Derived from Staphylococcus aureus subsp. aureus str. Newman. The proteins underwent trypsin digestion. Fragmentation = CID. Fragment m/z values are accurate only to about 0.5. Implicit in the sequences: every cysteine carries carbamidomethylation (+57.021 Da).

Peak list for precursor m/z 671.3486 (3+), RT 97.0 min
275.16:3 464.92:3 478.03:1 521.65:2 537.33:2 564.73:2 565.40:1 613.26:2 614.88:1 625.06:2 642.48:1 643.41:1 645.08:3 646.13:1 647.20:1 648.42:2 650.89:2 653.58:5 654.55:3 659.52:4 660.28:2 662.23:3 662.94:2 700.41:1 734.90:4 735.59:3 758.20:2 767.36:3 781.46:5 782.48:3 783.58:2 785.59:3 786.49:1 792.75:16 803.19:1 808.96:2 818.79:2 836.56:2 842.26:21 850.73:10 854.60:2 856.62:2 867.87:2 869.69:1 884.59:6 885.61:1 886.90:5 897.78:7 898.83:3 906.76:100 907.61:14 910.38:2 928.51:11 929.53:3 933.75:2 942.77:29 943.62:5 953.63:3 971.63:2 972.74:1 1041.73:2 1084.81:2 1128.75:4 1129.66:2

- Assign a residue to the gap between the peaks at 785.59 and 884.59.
  The gap equals 99.00 and corresponds to valine (V), which has a residue mass of 99.07.

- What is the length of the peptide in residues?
  It contains 18 residues.

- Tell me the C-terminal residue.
  That is lysine (K).

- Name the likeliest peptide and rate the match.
  KAIGQDATVSLFDEFDKK
Posterior probability: 0.99
Could also be: none in contention

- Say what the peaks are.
  y16^2 at 906.76, y17^2 at 942.77, y7 at 928.51, y15^2 at 850.73, b9 at 884.59, y6 at 781.46, y9 at 1128.75, y7 13C at 929.53, y7^2 at 464.92, b8 at 785.59, y6 13C at 782.48, y2 at 275.16, b10-18 at 953.63, y9 13C at 1129.66, b6 at 613.26, y8 at 1041.73, b9 13C at 885.61, b8 13C at 786.49

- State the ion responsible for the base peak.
  The peak at m/z 906.76 belongs to y16^2, i.e. the last 16 residues (IGQDATVSLFDEFDKK), charge 2+.

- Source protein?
  Iron compound ABC transporter, iron compound-binding protein (NWMN_2185, A0A0H3KA04), residues 172 to 189.